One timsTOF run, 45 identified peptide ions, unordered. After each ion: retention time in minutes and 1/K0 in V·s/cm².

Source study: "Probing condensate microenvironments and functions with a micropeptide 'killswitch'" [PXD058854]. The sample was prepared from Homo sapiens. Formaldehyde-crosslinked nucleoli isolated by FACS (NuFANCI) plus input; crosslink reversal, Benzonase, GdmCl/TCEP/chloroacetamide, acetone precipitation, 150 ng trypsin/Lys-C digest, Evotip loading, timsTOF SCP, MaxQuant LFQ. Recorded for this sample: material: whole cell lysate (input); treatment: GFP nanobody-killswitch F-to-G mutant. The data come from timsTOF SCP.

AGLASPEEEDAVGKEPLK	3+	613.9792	26.2	0.937
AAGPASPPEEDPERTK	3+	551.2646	14.0	0.843
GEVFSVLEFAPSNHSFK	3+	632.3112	47.5	0.910
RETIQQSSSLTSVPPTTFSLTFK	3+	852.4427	45.4	0.970
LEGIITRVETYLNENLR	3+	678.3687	56.1	0.929
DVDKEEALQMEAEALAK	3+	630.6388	38.8	0.918
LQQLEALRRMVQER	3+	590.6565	34.4	0.839
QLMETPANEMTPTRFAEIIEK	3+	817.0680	47.3	0.959
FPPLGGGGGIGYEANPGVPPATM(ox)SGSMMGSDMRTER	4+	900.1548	43.1	1.157
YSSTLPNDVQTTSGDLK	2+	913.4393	28.4	1.132
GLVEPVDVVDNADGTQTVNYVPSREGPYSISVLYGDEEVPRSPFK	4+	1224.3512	51.3	1.105
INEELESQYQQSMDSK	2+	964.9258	26.0	1.101
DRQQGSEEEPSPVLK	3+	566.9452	18.1	0.827
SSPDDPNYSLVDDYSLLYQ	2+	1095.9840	52.2	1.196
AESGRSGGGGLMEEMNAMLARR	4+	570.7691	42.9	0.836
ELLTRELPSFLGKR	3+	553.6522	40.4	0.848
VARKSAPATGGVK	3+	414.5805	10.5	0.763
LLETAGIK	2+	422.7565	25.2	0.761
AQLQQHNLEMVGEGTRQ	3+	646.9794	23.4	0.911
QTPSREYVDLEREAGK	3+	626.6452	21.5	0.883
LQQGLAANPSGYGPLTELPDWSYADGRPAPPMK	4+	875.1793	49.4	1.086
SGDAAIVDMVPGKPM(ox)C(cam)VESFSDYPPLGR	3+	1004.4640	46.3	1.052
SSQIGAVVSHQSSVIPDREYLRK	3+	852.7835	29.6	1.033
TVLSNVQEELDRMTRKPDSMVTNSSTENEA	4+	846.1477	46.6	0.851
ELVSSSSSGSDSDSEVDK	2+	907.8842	15.4	1.078
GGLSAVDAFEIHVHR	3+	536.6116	37.1	0.795
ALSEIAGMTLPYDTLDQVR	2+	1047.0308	51.8	1.206
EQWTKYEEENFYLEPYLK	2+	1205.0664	45.3	1.279
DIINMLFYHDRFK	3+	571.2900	49.2	0.813
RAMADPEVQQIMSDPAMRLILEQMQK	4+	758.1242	56.5	0.980
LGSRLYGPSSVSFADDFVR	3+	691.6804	43.0	0.854
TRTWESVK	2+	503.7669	14.3	0.859
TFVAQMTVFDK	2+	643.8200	41.0	0.936
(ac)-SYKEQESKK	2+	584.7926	13.6	0.888
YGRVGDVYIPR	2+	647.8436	27.2	0.956
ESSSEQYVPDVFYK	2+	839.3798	38.9	1.061
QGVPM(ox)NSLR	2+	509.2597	22.1	0.839
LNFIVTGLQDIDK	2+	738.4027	50.4	1.036
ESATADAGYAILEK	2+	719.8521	31.6	1.004
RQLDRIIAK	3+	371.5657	15.5	0.683
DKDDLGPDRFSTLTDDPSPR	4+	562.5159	31.2	0.784
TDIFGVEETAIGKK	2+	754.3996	36.6	1.054
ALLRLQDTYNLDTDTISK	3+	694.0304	40.0	0.883
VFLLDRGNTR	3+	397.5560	27.2	0.743
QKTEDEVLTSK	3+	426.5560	13.6	0.787